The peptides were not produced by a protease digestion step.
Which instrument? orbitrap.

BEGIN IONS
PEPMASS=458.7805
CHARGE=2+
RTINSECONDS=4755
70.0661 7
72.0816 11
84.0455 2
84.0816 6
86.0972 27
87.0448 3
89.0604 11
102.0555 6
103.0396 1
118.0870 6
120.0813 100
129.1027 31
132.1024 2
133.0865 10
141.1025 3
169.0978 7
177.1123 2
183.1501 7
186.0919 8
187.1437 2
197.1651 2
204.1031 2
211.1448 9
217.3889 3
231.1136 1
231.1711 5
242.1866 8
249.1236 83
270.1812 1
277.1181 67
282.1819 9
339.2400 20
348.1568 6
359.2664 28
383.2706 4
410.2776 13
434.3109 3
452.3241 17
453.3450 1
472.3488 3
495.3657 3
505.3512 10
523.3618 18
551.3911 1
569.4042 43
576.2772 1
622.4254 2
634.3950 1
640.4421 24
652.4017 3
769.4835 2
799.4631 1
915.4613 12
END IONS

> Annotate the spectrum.
118.0870	y1
231.1711	y2
359.2664	y3
472.3488	y4
569.4042	y5
640.4421	y6
769.4835	y7
277.1181	b2
348.1568	b3
249.1236	a2
141.1025	int. AP-CO
169.0978	int. AP
183.1501	int. PI-CO
211.1448	int. PI
242.1866	int. IK
282.1819	int. API
339.2400	int. PIK
410.2776	int. APIK
452.3241	int. PIKL
70.0661	imm. P
72.0816	imm. V
84.0455	imm. E-H2O
84.0816	imm. K-NH3
86.0972	imm. L/I
102.0555	imm. E
120.0813	imm. F

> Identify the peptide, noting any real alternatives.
{"FEAPIKLV": "near certain, 99%"}